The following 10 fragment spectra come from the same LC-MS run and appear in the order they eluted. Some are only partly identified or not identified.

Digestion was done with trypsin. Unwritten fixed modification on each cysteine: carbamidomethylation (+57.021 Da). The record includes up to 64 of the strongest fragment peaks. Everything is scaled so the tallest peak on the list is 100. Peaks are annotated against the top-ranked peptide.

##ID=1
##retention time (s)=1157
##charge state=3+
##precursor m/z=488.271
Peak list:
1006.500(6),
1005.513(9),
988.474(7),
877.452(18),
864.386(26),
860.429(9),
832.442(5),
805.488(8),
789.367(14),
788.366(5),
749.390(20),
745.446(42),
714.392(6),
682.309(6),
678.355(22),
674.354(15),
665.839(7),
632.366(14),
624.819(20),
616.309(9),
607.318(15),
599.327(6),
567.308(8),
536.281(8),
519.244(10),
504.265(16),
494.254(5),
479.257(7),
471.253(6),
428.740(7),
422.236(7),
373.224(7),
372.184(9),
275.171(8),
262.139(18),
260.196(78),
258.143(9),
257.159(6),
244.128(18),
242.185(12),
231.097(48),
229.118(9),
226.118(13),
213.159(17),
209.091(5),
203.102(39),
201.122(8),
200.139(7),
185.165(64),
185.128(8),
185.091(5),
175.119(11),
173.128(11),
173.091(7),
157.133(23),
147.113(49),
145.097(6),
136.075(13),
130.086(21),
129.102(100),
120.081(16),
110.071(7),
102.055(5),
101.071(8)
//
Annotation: 147.113 [y1 +K] | 275.171 [y2 +Q] | 422.236 [y3 +F] | 536.281 [y4 +N] | 607.318 [y5 +A] | 678.355 [y6 +A] | 749.390 [y7 +A] | 877.452 [y8 +Q] | 1005.513 [y9 +Q] | 567.308 [y10++ +K] | 624.819 [y11++ +D] | 674.354 [y12++ +V] | 213.159 [b2 +IV] | 129.102 [y1-H2O] | 130.086 [y1-NH3] | 257.159 [y2-H2O] | 258.143 [y2-NH3] | 860.429 [y8-NH3] | 988.474 [y9-NH3] | 616.309 [y11-NH3++] | 665.839 [y12-NH3++] | 185.165 [a2] | 471.253 [int. VDKQ] | 101.071 [immonium Q] | 120.081 [immonium F]
Ranking:
1. IVDKQQAAANFQK isolated at M+2 (0.99)

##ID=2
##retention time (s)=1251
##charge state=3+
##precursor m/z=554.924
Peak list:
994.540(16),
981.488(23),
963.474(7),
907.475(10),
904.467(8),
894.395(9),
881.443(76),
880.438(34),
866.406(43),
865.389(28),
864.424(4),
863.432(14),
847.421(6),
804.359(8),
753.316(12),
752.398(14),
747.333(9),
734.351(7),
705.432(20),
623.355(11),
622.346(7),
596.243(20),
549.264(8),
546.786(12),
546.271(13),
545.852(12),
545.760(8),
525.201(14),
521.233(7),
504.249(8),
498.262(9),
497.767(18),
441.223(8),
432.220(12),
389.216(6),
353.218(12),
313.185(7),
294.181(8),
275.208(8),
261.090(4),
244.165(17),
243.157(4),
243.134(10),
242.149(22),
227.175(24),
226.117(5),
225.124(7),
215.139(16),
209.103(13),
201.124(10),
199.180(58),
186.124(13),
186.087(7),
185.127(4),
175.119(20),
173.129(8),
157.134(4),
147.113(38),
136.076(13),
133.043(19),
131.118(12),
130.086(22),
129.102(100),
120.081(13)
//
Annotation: 147.113 [y1 +K] | 294.181 [y2 +F] | 705.432 [y6] | 353.218 [y6++] | 209.103 [b2 +HA] | 525.201 [b6] | 596.243 [b7 +A] | 129.102 [y1-H2O] | 130.086 [y1-NH3] | 120.081 [immonium F] | 133.043 [immonium C(cam)]
Ranking:
1. HAGSN(deam)GACSDPSKVFK (0.80)
2. anything else (0.20)

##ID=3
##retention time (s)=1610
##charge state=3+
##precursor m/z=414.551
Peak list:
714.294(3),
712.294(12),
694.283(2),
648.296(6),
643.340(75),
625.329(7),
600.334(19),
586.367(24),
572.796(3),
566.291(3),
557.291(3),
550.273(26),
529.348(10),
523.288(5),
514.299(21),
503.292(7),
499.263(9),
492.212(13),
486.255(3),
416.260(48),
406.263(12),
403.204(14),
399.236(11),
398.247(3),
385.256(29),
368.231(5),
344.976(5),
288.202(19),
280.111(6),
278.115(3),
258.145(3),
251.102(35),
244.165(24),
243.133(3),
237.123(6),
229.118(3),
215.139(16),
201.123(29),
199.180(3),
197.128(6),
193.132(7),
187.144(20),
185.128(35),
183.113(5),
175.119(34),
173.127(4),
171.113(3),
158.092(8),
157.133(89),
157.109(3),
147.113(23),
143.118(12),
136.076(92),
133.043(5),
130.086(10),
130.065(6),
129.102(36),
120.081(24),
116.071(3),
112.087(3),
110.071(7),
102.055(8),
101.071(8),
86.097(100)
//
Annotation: 175.119 [y1 +R] | 288.202 [y2 +L] | 416.260 [y3 +Q] | 529.348 [y4 +L] | 586.367 [y5 +G] | 492.212 [b4] | 712.294 [b6 +YG] | 157.109 [y1-H2O] | 158.092 [y1-NH3] | 398.247 [y3-H2O] | 399.236 [y3-NH3] | 648.296 [b6-CH4SO] | 694.283 [b6-H2O] | 86.097 [immonium L/I] | 101.071 [immonium Q] | 102.055 [immonium E] | 112.087 [immonium R-NH3] | 136.076 [immonium Y]
Ranking:
1. KM(ox)SEYGLQLR isolated at M+1 (0.99)

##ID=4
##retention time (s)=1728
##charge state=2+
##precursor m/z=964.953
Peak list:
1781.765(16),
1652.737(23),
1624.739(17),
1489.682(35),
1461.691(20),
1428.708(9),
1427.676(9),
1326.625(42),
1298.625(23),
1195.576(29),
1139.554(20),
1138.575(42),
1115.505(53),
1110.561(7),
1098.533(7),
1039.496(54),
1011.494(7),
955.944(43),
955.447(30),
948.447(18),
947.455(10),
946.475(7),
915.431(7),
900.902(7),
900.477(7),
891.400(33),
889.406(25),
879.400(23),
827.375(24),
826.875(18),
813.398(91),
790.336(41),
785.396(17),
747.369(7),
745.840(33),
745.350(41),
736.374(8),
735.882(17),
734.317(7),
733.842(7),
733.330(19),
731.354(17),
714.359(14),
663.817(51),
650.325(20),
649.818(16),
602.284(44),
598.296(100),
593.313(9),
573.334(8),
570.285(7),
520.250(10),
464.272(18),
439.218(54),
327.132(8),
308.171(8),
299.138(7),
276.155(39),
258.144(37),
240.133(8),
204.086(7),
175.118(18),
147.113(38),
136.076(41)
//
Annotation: 147.113 [y1 +K] | 276.155 [y2 +E] | 439.218 [y3 +Y] | 602.284 [y4 +Y] | 733.330 [y5 +M] | 790.336 [y6 +G] | 889.406 [y7 +V] | 1115.505 [y9 +PE] | 879.400 [y14++] | 308.171 [b3 +VAH] | 464.272 [b4 +R] | 593.313 [b5 +E] | 813.398 [b7 +GY] | 1039.496 [b9 +PE] | 520.250 [b9++] | 1138.575 [b10 +V] | 1195.576 [b11 +G] | 598.296 [b11++] | 1326.625 [b12 +M] | 663.817 [b12++] | 1489.682 [b13 +Y] | 745.350 [b13++] | 1652.737 [b14 +Y] | 826.875 [b14++] | 891.400 [b15++ +E] | 258.144 [y2-H2O] | 1011.494 [a9] | 1110.561 [a10] | 1298.625 [a12] | 1461.691 [a13] | 955.447 [prec-H2O++] | 955.944 [prec-NH3++] | 299.138 [int. YY-CO] | 327.132 [int. YY] | 136.076 [immonium Y] | 827.375 [b14++ 13C]
Ranking:
1. VAHREGYPEVGMYYEK isolated at M+1 (0.99)

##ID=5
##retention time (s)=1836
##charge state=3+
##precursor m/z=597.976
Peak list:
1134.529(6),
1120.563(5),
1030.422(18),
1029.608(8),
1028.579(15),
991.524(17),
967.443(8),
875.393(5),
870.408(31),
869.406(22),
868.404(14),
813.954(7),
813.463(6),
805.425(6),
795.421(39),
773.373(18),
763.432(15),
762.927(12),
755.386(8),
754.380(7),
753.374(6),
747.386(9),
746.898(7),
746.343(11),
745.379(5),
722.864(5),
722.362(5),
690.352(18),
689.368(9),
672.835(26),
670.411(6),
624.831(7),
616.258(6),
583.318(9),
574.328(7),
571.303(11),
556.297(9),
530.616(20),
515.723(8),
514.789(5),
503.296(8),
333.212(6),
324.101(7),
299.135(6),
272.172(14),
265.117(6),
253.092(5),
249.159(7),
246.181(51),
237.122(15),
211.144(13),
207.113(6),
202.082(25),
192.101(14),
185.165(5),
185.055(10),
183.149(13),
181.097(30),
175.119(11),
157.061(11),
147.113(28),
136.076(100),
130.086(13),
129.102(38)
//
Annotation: 147.113 [y1 +K] | 246.181 [y2 +V] | 991.524 [y8] | 1120.563 [y9 +E] | 624.831 [y10++ +K] | 690.352 [y11++ +M] | 746.898 [y12++ +L] | 795.421 [y13++ +P] | 530.616 [y13+++] | 202.082 [b2 +SN] | 299.135 [b3 +P] | 773.373 [b13++] | 129.102 [y1-H2O] | 130.086 [y1-NH3] | 185.055 [b2-NH3] | 746.343 [int. PFTRED]
Ranking:
1. SNPLMKEPFTREDVK isolated at M+1 (0.99)

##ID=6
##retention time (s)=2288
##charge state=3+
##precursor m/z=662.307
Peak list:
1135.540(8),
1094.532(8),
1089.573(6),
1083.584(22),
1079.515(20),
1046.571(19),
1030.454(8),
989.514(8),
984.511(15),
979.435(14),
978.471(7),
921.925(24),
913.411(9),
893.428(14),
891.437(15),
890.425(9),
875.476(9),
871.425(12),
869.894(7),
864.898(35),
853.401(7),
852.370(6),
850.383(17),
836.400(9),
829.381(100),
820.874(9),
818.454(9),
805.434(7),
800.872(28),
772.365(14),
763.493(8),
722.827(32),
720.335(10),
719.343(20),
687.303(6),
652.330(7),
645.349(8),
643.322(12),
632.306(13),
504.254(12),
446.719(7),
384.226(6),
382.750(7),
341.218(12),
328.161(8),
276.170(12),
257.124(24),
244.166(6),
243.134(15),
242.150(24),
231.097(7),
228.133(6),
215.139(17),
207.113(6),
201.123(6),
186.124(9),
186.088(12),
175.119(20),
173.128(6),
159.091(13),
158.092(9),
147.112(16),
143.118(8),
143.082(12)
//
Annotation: 175.119 [y1 +R] | 504.254 [y4 +NSQ] | 632.306 [y5 +Q] | 719.343 [y6 +S] | 850.383 [y7 +M] | 687.303 [y12++] | 722.827 [y13++ +A] | 772.365 [y14++ +V] | 800.872 [y15++ +G] | 829.381 [y16++ +G] | 864.898 [y17++ +A] | 921.925 [y18++ +N] | 143.082 [b2 +AA] | 257.124 [b3 +N] | 328.161 [b4 +A] | 871.425 [b11] | 984.511 [b12 +L] | 1135.540 [b13 +E(na)] | 158.092 [y1-NH3] | 820.874 [y16-NH3++] | 913.411 [y18-NH3++] | 186.088 [int. AN] | 228.133 [int. GVA]
Ranking:
1. AANAGGVATSALEMSQNSQR + a sodium ion in place of a proton (+21.982 Da) (site open) (0.90)

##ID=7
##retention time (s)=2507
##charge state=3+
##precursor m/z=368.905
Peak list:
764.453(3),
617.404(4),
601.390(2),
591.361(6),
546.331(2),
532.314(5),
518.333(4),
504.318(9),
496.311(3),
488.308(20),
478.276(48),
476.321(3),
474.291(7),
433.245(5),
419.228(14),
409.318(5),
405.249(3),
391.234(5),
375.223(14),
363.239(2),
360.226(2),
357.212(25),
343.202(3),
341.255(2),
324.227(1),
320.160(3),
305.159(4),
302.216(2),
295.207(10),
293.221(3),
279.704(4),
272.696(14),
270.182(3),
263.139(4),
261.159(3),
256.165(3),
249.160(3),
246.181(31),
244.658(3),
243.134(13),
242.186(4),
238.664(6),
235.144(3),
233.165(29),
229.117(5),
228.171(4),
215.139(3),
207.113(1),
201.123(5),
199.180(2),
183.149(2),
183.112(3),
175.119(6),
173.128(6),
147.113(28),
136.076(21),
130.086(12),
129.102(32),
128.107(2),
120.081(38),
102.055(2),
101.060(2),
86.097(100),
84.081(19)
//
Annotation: 147.113 [y1 +K] | 246.181 [y2 +V] | 375.223 [y3 +E] | 488.308 [y4 +L] | 244.658 [y4++] | 601.390 [y5 +I] | 764.453 [y6 +Y] | 496.311 [y8++ +KV] | 242.186 [b2 +IK] | 341.255 [b3 +V] | 504.318 [b4 +Y] | 617.404 [b5 +I] | 129.102 [y1-H2O] | 130.086 [y1-NH3] | 228.171 [y2-H2O] | 357.212 [y3-H2O] | 324.227 [b3-NH3] | 476.321 [a4] | 201.123 [int. EV-CO] | 215.139 [int. LE-CO] | 229.117 [int. EV] | 235.144 [int. VY-CO] | 243.134 [int. LE] | 263.139 [int. VY] | 391.234 [int. KVY] | 84.081 [immonium K-NH3] | 86.097 [immonium L/I] | 102.055 [immonium E] | 136.076 [immonium Y]
Ranking:
1. IKVYILEVK (0.90)

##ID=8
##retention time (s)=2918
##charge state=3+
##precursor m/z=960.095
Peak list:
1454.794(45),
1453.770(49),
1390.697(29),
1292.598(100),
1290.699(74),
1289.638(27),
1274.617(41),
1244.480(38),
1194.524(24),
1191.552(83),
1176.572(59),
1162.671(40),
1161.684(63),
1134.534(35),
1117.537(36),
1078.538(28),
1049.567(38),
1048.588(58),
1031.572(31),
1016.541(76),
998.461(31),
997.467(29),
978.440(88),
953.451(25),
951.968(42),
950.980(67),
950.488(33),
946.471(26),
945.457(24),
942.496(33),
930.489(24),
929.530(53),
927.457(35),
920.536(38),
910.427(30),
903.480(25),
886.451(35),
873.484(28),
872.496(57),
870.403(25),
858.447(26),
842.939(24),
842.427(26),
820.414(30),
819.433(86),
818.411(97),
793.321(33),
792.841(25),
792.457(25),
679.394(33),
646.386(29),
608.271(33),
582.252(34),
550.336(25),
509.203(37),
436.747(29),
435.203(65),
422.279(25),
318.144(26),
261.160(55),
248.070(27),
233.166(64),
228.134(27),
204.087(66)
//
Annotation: 509.203 [y4] | 608.271 [y5 +V] | 818.411 [y7 +PI] | 978.440 [y8 +C] | 1134.534 [y10 +GV] | 1191.552 [y11 +G] | 1292.598 [y12 +T] | 792.841 [b13++]
Ranking:
1. KSCDACAQCYLNITGGVCPIVDCSK isolated at M+2 (0.85)
2. anything else (0.15)

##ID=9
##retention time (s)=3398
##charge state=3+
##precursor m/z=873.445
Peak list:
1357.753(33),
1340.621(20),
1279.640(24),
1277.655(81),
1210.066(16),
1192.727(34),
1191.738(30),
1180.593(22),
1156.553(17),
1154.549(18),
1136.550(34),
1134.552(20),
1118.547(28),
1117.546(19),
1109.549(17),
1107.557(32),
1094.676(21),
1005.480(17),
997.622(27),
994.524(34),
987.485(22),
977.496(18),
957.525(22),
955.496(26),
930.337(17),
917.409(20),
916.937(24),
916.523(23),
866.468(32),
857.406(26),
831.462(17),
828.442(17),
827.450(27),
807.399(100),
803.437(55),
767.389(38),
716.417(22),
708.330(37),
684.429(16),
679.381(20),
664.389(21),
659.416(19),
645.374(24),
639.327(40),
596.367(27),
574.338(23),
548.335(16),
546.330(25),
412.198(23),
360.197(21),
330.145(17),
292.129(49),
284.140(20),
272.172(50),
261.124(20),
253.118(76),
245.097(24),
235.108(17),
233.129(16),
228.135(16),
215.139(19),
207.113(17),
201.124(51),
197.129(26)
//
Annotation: 360.197 [y3 +ANR] | 574.338 [y5 +TI] | 645.374 [y6 +A] | 716.417 [y7 +A] | 803.437 [y8 +S] | 916.523 [y9 +I] | 546.330 [b5] | 659.416 [b6 +I]
Ranking:
1. IGYLVIPDEADGSEELISAATIANR isolated at M+1 (0.90)

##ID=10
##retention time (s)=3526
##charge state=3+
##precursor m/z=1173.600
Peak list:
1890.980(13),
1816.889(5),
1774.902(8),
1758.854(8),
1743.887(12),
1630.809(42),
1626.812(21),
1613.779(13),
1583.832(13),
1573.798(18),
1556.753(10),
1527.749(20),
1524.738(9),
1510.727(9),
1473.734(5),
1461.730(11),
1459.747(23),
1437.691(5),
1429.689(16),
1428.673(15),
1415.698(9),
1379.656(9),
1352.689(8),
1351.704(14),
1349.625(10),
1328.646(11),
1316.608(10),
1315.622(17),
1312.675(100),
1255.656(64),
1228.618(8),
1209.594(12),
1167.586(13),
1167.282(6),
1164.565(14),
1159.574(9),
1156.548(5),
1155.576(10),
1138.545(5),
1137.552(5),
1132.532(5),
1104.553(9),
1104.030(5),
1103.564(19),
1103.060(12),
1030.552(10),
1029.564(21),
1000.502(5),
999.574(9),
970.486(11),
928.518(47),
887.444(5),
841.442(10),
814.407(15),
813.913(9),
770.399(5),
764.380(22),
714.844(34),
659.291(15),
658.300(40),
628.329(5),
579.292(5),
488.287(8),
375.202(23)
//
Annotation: 375.202 [y3 +AER] | 488.287 [y4 +I] | 928.518 [y8] | 1029.564 [y9 +T] | 1255.656 [y11 +PE] | 628.329 [y11++] | 1312.675 [y12 +G] | 1459.747 [y13 +F] | 1573.798 [y14 +N] | 1630.809 [y15 +G] | 1743.887 [y16 +L] | 1890.980 [y17 +F] | 770.399 [b7] | 841.442 [b8 +A] | 970.486 [b9 +E] | 658.300 [b12++ +CNA] | 1428.673 [b13 +L] | 714.844 [b13++] | 1527.749 [b14 +V] | 764.380 [b14++] | 1626.812 [b15 +V] | 813.913 [b15++] | 887.444 [b16++ +F] | 1103.060 [b20++] | 1556.753 [y14-NH3] | 1613.779 [y15-NH3] | 1510.727 [b14-NH3] | 814.407 [b15++ 13C] | 1103.564 [b20++ 13C]
Ranking:
1. ALEDVNKAECNALVVFLGNFGPETPETLIAER isolated at M+2 (0.99)